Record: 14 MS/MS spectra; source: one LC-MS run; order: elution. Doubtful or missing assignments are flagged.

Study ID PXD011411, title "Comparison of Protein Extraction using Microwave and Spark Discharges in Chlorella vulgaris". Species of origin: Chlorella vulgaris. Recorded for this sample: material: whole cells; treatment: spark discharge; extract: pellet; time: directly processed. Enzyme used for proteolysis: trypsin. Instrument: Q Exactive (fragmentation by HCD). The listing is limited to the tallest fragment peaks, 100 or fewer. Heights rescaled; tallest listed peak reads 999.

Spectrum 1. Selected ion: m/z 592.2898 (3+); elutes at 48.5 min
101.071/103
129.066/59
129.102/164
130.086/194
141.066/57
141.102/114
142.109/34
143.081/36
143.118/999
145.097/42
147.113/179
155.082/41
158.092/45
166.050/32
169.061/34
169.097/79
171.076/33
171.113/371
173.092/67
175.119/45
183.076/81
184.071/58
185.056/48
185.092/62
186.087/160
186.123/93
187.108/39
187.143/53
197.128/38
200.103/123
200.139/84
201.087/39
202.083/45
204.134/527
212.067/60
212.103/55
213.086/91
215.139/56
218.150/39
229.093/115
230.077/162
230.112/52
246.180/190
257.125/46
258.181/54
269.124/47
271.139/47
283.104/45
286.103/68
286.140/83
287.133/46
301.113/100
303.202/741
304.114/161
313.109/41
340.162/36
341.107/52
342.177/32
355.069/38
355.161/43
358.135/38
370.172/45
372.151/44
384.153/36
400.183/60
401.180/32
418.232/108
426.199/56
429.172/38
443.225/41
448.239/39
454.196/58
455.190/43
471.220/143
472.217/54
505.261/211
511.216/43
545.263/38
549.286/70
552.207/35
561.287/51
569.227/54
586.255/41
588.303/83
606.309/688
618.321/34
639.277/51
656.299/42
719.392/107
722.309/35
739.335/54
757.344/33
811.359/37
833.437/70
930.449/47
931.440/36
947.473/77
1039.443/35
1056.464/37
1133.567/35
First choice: AVDNAGQTANNITSD[Carbamidomethyl]VK
How sure: likely
Could also be: n/a
Annotation: 101.071 imm. Q, 129.066 AG internal, 129.102 y1-H2O, 130.086 y1-NH3, 143.118 a2, 145.097 TA-CO internal, 147.113 y1, 155.082 TA-H2O internal, 158.092 NA-CO internal, 171.113 b2, 173.092 TA internal, 186.087 NA internal, 187.143 IT-CO internal, 197.128 IT-H2O internal, 202.083 DN-CO internal, 212.103 QT-H2O internal, 215.139 IT internal, 229.093 NN internal, 230.077 DN internal, 230.112 QT internal, 246.180 y2, 257.125 AGQ internal, 269.124 GQT-H2O internal, 286.140 b3, 287.133 GQT internal, 301.113 DNA internal, 342.177 NNI internal, 358.135 DNAG internal, 400.183 b4, 401.180 TANN internal, 418.232 y3, 443.225 a5, 454.196 b5-NH3, 471.220 b5, 505.261 y4, 511.216 b6-NH3, 588.303 y5-H2O, 606.309 y5, 639.277 b7-NH3, 656.299 b7, 719.392 y6, 739.335 b8-H2O, 757.344 b8, 811.359 b9-NH3, 833.437 y7, 930.449 y8-NH3, 947.473 y8, 1039.443 b11-NH3, 1056.464 b11

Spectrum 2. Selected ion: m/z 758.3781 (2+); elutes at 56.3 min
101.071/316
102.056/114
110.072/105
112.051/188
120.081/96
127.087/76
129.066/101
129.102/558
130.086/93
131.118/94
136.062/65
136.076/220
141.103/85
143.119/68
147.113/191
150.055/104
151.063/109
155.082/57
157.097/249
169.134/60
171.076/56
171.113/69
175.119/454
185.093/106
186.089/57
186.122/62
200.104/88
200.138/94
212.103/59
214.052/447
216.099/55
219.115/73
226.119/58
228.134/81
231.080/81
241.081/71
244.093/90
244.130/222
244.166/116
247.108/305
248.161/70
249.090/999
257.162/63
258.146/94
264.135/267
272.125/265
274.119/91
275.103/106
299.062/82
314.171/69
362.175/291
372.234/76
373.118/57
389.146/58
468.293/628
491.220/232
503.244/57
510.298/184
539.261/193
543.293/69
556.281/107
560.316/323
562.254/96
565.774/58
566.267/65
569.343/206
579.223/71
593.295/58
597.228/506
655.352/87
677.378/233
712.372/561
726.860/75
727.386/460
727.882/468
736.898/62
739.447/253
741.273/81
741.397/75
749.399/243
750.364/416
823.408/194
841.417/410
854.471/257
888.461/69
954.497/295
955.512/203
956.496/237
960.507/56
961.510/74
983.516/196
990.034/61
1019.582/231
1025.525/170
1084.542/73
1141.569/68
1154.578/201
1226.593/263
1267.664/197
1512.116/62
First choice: TM[Oxidation]LEAIEGVH[Oxidation]QQK
How sure: likely
Could also be: n/a
Annotation: 101.071 imm. Q, 102.056 imm. E, 110.072 imm. H, 129.102 y1-H2O, 130.086 y1-NH3, 147.113 y1, 185.093 b2-CH4SO, 231.080 b2-H2O, 249.090 b2, 257.162 y2-H2O, 258.146 y2-NH3, 314.171 LEA internal, 362.175 b3, 491.220 b4, 539.261 y4-NH3, 556.281 y4, 562.254 b5, 655.352 y5, 712.372 y6, 823.408 y7-H2O, 841.417 y7, 954.497 y8, 1154.578 y10, 1267.664 y11

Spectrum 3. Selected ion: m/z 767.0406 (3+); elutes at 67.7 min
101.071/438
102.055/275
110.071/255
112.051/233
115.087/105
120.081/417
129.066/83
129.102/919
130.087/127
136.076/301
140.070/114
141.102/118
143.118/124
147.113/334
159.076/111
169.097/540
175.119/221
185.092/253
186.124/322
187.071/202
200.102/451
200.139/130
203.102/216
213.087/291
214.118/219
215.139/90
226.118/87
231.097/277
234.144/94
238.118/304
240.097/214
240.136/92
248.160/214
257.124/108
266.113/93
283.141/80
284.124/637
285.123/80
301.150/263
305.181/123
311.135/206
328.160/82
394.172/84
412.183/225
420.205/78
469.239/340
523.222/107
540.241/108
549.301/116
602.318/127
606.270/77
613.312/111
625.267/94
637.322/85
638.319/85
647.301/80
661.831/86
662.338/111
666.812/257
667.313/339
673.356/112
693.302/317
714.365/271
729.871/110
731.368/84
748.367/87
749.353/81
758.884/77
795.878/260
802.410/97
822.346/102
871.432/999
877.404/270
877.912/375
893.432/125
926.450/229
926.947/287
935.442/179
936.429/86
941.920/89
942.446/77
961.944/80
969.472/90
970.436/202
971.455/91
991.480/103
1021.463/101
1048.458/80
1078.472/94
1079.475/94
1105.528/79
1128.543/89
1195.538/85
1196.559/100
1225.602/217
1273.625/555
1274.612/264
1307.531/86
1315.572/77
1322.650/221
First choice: ETAQQPADK[Carbamidomethyl]PAGLLESADDASK
How sure: possible
Could also be: ETAQQPAD[Carbamidomethyl]KPAGLLESADDASK - unlikely
The fragments leave the site open.
Annotation, taking the likeliest candidate: 101.071 imm. Q, 102.055 a1, 129.102 y1-H2O, 130.087 y1-NH3, 147.113 y1, 203.102 a2, 213.087 b2-H2O, 226.118 PAG internal, 231.097 b2, 234.144 y2, 283.141 TAQ-H2O internal, 284.124 b3-H2O, 301.150 TAQ internal, 305.181 y3, 328.160 AQQ internal, 412.183 b4-H2O, 420.205 y4, 469.239 PADK[Carbamidomethyl] internal, 540.241 b5-H2O, 606.270 y6, 637.322 y13(2+), 693.302 y7, 729.871 y14(2+), 822.346 y8, 871.432 y17(2+), 926.450 y18-H2O(2+), 926.947 y18-NH3(2+), 1105.528 y11, 1273.625 y13

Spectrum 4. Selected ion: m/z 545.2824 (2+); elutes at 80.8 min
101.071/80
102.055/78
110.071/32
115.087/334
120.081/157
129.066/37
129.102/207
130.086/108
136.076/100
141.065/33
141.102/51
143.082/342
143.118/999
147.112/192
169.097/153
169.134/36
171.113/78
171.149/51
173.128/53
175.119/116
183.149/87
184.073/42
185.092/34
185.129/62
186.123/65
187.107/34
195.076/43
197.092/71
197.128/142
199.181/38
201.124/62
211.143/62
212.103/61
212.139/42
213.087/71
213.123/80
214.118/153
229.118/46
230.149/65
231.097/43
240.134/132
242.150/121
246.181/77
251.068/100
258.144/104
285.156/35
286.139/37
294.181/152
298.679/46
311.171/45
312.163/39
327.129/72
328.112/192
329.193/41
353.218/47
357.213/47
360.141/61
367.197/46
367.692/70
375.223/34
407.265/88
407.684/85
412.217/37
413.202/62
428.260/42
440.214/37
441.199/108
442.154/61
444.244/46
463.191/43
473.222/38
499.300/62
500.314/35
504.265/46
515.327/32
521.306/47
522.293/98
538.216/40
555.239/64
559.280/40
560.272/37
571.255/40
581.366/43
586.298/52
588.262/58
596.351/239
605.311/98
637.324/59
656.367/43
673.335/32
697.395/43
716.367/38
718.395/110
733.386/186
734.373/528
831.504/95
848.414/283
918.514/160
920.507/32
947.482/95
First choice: AAVNPDN[Deamidated]LFK
How sure: probable
Could also be: n/a
Modifications: deamidation on N7 | Elemental formula: C49H76N12O16 | Backbone bonds with an ion: 8 of 9 | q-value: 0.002 | Source protein: Antifreeze protein (D9Q98_007846, A0A9D4THN4) | Residues: 266-275
Annotation: 115.087 a2, 120.081 imm. F, 129.102 y1-H2O, 130.086 y1-NH3, 143.082 b2, 147.112 y1, 242.150 b3, 285.156 AVN internal, 294.181 y2, 311.171 VNP internal, 327.129 NPD internal, 328.112 PDN[Deamidated] internal, 367.692 y6(2+), 407.265 y3, 441.199 PDN[Deamidated]L internal, 442.154 NPDN[Deamidated] internal, 522.293 y4, 588.262 PDN[Deamidated]LF internal, 637.324 y5, 716.367 y6-H2O, 734.373 y6, 848.414 y7, 947.482 y8

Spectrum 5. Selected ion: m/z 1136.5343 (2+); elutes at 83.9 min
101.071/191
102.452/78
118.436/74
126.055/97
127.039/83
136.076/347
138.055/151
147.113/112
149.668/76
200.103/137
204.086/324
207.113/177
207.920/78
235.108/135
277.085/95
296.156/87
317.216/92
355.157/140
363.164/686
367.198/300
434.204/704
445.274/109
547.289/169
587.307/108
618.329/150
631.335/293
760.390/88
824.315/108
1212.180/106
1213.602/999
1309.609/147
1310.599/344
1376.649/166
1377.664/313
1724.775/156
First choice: AYQALAM[Oxidation]EYPAADVEGEGAAVK with an M+2 precursor
How sure: confident
Could also be: n/a
Modifications: oxidation on M7 | Elemental formula: C99H152N24O35S | Backbone bonds with an ion: 12 of 21 | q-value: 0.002 | Source protein: Uncharacterized protein (D9Q98_008951, A0A9D4YT69) | Residues: 1785-1806
Annotation: 101.071 imm. Q, 136.076 imm. Y, 147.113 y1, 200.103 QA internal, 207.113 a2, 235.108 b2, 277.085 M[Oxidation]E internal, 317.216 y3, 363.164 b3, 434.204 b4, 445.274 y5, 547.289 b5, 618.329 b6, 631.335 y7, 760.390 y8, 1213.602 y13, 1376.649 y14, 1377.664 y14 M+1

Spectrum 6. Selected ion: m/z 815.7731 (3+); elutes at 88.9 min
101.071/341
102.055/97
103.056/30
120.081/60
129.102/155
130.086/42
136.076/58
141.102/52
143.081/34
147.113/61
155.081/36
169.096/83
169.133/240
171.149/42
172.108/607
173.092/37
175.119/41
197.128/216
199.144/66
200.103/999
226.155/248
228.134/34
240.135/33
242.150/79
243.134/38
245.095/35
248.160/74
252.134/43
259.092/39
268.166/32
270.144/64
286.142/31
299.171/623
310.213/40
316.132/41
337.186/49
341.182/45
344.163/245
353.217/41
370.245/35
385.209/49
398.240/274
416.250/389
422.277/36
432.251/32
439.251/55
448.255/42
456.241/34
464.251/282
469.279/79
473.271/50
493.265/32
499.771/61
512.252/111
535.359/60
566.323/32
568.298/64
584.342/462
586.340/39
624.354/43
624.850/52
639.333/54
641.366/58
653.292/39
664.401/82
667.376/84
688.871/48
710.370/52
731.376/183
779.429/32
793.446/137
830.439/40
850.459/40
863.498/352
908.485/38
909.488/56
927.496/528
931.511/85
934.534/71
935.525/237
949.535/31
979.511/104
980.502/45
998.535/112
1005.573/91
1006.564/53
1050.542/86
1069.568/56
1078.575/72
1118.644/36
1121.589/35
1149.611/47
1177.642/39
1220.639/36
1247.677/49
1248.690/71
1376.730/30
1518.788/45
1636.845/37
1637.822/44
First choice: [Carbamidomethyl]-AAVVADPKPVLEEAAPVM[Oxidation]PAPATK
How sure: likely
Could also be: n/a
Annotation: 101.071 a1, 102.055 imm. E, 129.102 y1-H2O, 130.086 y1-NH3, 141.102 AP-CO internal, 143.081 AA internal, 147.113 y1, 155.081 AT-H2O internal, 169.096 AP internal, 169.133 PV-CO internal, 171.149 VV-CO internal, 172.108 a2, 173.092 AT internal, 197.128 PV internal, 199.144 VV internal, 200.103 b2, 226.155 PK internal, 240.135 AAP internal, 243.134 LE internal, 245.095 M[Oxidation]P internal, 248.160 y2, 252.134 PAT-H2O internal, 259.092 EE internal, 268.166 APV internal, 270.144 PAT internal, 286.142 VAD internal, 299.171 b3, 310.213 PVL internal, 316.132 M[Oxidation]PA internal, 337.186 PAPA internal, 341.182 DPK internal, 344.163 PVM[Oxidation] internal, 370.245 a4, 385.209 VVAD internal, 398.240 b4, 416.250 y4, 422.277 PKPV internal, 432.251 y9-CH4SO(2+), 464.251 y9(2+), 469.279 b5, 499.771 y10(2+), 512.252 PVM[Oxidation]PA internal, 535.359 PKPVL internal, 566.323 y6-H2O, 568.298 PVLEE internal, 584.342 y6, 624.354 b12(2+), 624.850 b12(2+) M+1, 639.333 PVLEEA internal, 664.401 PKPVLE internal, 667.376 y7-CH4SO, 688.871 b13(2+), 731.376 y7, 830.439 y8, 863.498 y9-CH4SO, 909.488 y9-H2O, 927.496 y9, 931.511 y18(2+), 934.534 y10-CH4SO, 980.502 y19-NH3(2+), 998.535 y10, 1005.573 b10, 1069.568 y11, 1118.644 b11, 1376.730 b13, 1636.845 y16

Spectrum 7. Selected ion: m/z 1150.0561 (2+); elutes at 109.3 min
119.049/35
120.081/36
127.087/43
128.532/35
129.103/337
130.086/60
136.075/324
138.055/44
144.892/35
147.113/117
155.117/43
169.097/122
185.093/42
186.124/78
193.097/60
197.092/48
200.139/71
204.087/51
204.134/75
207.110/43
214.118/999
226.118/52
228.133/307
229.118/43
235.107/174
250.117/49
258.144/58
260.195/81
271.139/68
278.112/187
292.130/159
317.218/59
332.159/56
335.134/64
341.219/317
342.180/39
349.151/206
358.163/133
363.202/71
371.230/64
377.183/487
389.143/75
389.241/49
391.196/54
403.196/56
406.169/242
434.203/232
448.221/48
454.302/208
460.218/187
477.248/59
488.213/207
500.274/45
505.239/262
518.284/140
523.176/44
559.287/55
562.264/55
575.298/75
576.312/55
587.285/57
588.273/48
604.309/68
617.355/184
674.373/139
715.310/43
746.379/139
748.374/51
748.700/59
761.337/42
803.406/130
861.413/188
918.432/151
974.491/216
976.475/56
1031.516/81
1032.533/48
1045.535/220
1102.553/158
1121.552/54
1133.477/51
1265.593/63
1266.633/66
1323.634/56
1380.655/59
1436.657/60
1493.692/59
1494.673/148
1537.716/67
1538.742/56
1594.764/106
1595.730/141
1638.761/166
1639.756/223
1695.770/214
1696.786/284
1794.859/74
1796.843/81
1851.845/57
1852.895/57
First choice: VNYAGVTTNNYALDE[Carbamidomethyl]VEELK
How sure: possible
Could also be: VNYAGVTTNNYALD[Carbamidomethyl]EVEELK - unlikely; VNYAGVTTNNYALDEVE[Carbamidomethyl]ELK - unlikely
The fragments leave the site open.
Annotation, taking the likeliest candidate: 129.103 y1-H2O, 130.086 y1-NH3, 136.075 imm. Y, 147.113 y1, 186.124 a2, 197.092 b2-NH3, 214.118 b2, 228.133 AGV internal, 258.144 GVT internal, 260.195 y2, 292.130 YAG internal, 349.151 NYA internal, 358.163 VEE internal, 371.230 y3-H2O, 377.183 b3, 389.241 y3, 391.196 YAGV internal, 406.169 NYAG internal, 448.221 b4, 477.248 a5, 488.213 b5-NH3, 500.274 y4-H2O, 505.239 b5, 518.284 y4, 576.312 a6, 587.285 b6-NH3, 604.309 b6, 617.355 y5, 803.406 y6, 918.432 y7, 1031.516 y8, 1102.553 y9, 1493.692 y12, 1594.764 y13, 1794.859 y15

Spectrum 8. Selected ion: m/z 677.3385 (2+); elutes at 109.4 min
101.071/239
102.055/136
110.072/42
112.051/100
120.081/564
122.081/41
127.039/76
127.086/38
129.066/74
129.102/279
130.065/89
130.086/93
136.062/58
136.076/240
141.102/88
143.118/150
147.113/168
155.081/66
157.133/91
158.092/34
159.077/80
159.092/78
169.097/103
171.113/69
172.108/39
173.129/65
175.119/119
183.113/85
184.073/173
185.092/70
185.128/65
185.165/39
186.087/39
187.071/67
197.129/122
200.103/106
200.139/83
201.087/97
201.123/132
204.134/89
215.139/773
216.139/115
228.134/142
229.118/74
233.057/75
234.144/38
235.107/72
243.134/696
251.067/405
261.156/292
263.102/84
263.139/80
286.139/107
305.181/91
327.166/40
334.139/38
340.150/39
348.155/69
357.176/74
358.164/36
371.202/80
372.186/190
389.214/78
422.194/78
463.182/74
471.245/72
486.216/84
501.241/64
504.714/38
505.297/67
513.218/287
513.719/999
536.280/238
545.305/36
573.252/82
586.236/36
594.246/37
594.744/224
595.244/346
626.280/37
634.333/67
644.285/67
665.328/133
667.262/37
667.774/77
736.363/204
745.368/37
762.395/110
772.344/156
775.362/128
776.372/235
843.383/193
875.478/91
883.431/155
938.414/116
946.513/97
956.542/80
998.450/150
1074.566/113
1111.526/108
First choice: no peptide assigned

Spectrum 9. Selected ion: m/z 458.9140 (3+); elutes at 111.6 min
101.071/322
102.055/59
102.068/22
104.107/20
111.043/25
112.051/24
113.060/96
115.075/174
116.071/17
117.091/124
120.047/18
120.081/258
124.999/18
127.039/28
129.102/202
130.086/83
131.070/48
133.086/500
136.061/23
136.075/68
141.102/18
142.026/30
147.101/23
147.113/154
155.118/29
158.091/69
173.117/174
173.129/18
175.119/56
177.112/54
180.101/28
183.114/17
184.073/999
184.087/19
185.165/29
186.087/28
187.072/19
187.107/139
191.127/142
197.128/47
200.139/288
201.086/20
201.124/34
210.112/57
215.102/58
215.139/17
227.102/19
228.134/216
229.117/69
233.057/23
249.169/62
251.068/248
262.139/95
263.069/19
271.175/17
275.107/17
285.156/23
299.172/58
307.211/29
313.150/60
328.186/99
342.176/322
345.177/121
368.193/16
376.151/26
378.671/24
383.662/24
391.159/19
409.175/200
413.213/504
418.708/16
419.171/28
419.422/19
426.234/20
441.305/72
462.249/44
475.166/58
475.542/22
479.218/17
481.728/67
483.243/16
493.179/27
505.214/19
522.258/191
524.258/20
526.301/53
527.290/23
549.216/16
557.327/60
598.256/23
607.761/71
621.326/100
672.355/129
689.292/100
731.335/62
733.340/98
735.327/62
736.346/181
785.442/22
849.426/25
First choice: [Carbamidomethyl]-AVNALLDVIM[Oxidation]DK
How sure: likely
Could also be: n/a
Annotation: 101.071 a1, 129.102 y1-H2O, 130.086 y1-NH3, 147.113 y1, 200.139 a2, 228.134 b2, 262.139 y2, 285.156 VNA internal, 299.172 NAL internal, 328.186 LDV internal, 342.176 b3, 345.177 y3-CH4SO, 376.151 IM[Oxidation]D internal, 409.175 y3, 413.213 b4, 522.258 y4, 526.301 b5, 557.327 y5-CH4SO, 621.326 y5, 672.355 y6-CH4SO, 736.346 y6, 785.442 y7-CH4SO

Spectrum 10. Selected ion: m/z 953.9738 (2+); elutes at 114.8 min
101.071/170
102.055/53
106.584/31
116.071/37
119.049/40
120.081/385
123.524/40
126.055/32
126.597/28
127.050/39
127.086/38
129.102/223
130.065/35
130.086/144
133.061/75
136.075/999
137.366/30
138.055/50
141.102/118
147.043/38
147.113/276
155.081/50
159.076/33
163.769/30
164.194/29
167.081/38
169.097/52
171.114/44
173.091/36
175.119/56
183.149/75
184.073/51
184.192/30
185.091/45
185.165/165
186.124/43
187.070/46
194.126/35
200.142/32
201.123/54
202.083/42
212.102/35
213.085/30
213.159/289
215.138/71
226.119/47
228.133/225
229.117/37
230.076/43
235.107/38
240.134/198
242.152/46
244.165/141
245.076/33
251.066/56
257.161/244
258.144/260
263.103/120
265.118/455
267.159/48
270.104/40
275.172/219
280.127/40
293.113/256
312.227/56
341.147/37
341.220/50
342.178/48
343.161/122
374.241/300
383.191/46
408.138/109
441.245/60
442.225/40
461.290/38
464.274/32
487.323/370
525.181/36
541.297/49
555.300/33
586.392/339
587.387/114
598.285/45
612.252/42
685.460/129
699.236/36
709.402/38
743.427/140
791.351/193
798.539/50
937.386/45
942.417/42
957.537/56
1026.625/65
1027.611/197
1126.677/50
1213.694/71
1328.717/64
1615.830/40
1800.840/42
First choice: YEDNGDSVNN[Deamidated]LVVLVQK
How sure: possible
Could also be: YEDNGDSVN[Deamidated]NLVVLVQK - possible
The fragments leave the site open.
Source protein: PsbP C-terminal domain-containing protein (D9Q98_003781, A0A9D4YXG9) | Residues: 110-126
Annotation, taking the likeliest candidate: 101.071 imm. Q, 102.055 imm. E, 129.102 y1-H2O, 130.086 y1-NH3, 136.075 imm. Y, 147.113 y1, 185.165 LV-CO internal, 201.123 N[Deamidated]L-CO internal, 202.083 DN-CO internal, 213.159 LV internal, 228.133 VQ internal, 229.117 N[Deamidated]L internal, 230.076 DN internal, 245.076 ED internal, 257.161 y2-H2O, 258.144 y2-NH3, 265.118 a2, 275.172 y2, 293.113 b2, 312.227 LVV internal, 341.220 LVQ internal, 343.161 NN[Deamidated]L internal, 374.241 y3, 408.138 b3, 442.225 VNN[Deamidated]L internal, 487.323 y4, 586.392 y5, 685.460 y6, 798.539 y7, 1027.611 y9, 1126.677 y10, 1213.694 y11, 1328.717 y12

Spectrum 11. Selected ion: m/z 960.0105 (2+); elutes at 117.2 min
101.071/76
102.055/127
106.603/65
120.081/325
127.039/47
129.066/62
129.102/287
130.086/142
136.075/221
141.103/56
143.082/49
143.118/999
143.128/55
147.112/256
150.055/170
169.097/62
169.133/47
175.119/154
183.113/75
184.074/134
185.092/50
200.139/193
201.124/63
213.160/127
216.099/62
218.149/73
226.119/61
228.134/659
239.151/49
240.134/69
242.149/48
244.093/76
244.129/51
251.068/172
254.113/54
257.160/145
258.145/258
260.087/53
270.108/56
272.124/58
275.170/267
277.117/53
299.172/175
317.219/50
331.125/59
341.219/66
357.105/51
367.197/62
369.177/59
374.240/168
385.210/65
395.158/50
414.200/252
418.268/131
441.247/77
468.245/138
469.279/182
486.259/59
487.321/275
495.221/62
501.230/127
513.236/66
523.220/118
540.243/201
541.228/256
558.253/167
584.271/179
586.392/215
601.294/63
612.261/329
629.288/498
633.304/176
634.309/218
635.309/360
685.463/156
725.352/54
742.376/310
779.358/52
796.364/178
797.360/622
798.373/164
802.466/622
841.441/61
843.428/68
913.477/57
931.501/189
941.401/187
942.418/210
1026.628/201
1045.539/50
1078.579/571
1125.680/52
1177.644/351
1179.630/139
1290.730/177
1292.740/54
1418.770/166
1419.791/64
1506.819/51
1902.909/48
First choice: [Carbamidomethyl]-LGADSGALVFEPSSLTVAK
How sure: likely
Could also be: n/a
Annotation: 101.071 GA-CO internal, 102.055 imm. E, 120.081 imm. F, 129.066 GA internal, 129.102 y1-H2O, 130.086 y1-NH3, 143.118 a1, 147.112 y1, 185.092 PS internal, 200.139 a2, 201.124 y2-NH3, 213.160 LV internal, 216.099 SGA internal, 218.149 y2, 228.134 b2, 242.149 GAL internal, 244.093 GAD internal, 254.113 PSS-H2O internal, 260.087 DSG internal, 272.124 PSS internal, 277.117 FE internal, 299.172 b3, 317.219 y3, 331.125 GADS internal, 341.219 GALV internal, 385.210 PSSL internal, 414.200 b4, 418.268 y4, 501.230 b5, 540.243 b6-H2O, 558.253 b6, 601.294 a7, 629.288 b7, 742.376 b8, 802.466 y8, 841.441 b9, 931.501 y9, 1078.579 y10, 1177.644 y11, 1290.730 y12, 1418.770 y14

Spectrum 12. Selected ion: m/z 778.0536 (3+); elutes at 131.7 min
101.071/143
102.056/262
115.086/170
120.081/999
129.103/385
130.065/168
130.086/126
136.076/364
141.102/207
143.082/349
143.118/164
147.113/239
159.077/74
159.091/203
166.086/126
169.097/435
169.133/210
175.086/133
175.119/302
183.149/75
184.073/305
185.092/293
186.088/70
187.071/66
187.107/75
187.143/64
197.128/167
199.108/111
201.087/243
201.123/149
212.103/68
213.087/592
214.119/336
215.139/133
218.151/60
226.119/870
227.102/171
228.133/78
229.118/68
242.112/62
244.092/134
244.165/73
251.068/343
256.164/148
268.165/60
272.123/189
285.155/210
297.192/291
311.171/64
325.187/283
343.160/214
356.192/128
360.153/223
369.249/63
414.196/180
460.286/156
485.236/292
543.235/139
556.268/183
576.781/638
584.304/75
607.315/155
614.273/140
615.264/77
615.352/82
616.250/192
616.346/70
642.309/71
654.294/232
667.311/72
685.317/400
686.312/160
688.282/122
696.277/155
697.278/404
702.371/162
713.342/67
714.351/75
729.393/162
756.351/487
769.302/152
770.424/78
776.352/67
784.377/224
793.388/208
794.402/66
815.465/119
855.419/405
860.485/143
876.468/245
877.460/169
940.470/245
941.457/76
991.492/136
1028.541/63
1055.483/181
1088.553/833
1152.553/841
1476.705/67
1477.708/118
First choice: AAAAAEAEAVPAGVPDFWM[Oxidation]TALR with an M+1 precursor
How sure: confident
Could also be: n/a
Modifications: oxidation on M19 | Elemental formula: C104H159N27O32S | Backbone bonds with an ion: 16 of 22 | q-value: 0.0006 | Source protein: Nucleosome assembly protein (D9Q98_007763, A0A9D4YTH1) | Residues: 126-148
Annotation: 102.056 imm. E, 115.086 a2, 120.081 imm. F, 143.082 b2, 159.091 imm. W, 175.119 y1, 214.119 b3, 226.119 PAG internal, 228.133 AGV internal, 268.165 AVP internal, 272.123 AAE internal, 285.155 b4, 325.187 VPAG internal, 343.160 AAAE internal, 356.192 b5, 360.153 PDF internal, 460.286 y4, 485.236 b6, 556.268 b7, 576.781 y9(2+), 607.315 y5, 667.311 b8-H2O, 685.317 b8, 756.351 b9, 793.388 y6, 855.419 b10, 876.468 y7-CH4SO, 940.470 y7, 991.492 y8-CH4SO, 1055.483 y8, 1088.553 y9-CH4SO, 1152.553 y9, 1476.705 y13, 1477.708 y13 M+1

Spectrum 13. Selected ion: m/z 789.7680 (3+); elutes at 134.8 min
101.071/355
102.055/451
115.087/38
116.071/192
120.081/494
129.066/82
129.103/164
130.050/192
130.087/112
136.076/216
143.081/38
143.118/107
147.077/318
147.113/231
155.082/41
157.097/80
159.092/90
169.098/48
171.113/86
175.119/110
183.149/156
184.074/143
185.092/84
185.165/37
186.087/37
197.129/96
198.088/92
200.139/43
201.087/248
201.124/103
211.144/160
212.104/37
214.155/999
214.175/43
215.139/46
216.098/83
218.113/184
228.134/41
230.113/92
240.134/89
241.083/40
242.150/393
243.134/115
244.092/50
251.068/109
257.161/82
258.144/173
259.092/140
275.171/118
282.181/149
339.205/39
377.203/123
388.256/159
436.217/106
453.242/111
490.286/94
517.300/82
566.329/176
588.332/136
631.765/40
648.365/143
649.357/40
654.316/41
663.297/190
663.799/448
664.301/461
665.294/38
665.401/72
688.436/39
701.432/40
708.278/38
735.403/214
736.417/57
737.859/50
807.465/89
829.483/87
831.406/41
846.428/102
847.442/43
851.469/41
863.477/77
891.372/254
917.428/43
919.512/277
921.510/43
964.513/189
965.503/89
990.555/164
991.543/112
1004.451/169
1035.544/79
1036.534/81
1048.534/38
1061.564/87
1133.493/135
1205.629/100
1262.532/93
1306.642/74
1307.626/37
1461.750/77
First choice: [Carbamidomethyl]-ALPLAGNIVGGAAGSAAGTLSALTEK
How sure: probable
Could also be: n/a
Modifications: carbamidomethylation on the N-terminus | Elemental formula: C102H175N29O35 | Backbone bonds with an ion: 13 of 25 | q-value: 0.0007 | Source protein: Uncharacterized protein (D9Q98_008985, A0A9D4TGZ0) | Residues: 246-271
Annotation: 101.071 a1, 102.055 imm. E, 129.066 b1, 129.103 y1-H2O, 130.087 y1-NH3, 147.113 y1, 186.087 GGA internal, 198.088 AGS-H2O internal, 212.104 SAA-H2O internal, 214.155 a2, 216.098 AGS internal, 230.113 SAA internal, 242.150 b2, 258.144 y2-H2O, 282.181 PLA internal, 339.205 b3, 377.203 y3, 453.242 PLAGN internal, 490.286 y4, 566.329 PLAGNI internal, 648.365 y6, 807.465 b8, 919.512 y9, 990.555 y10, 1061.564 y11, 1205.629 y13, 1461.750 y17

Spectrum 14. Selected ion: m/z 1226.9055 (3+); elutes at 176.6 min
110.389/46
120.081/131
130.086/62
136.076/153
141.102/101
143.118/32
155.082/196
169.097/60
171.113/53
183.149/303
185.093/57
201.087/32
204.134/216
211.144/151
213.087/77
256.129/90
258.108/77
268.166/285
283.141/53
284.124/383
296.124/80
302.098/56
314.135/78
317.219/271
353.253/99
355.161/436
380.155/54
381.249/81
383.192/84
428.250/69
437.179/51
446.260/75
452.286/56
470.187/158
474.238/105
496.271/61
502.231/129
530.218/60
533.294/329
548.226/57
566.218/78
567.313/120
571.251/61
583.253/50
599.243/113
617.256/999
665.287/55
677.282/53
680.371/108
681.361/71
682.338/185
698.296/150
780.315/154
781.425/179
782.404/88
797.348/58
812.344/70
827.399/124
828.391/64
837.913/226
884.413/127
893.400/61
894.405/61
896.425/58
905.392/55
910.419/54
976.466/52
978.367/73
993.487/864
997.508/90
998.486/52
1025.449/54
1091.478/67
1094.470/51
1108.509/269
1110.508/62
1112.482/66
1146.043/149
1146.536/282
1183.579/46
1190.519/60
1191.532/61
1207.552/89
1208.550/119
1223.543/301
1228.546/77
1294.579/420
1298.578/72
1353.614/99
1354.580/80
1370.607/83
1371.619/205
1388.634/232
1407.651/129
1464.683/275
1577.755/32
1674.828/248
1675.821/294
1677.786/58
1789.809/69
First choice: none found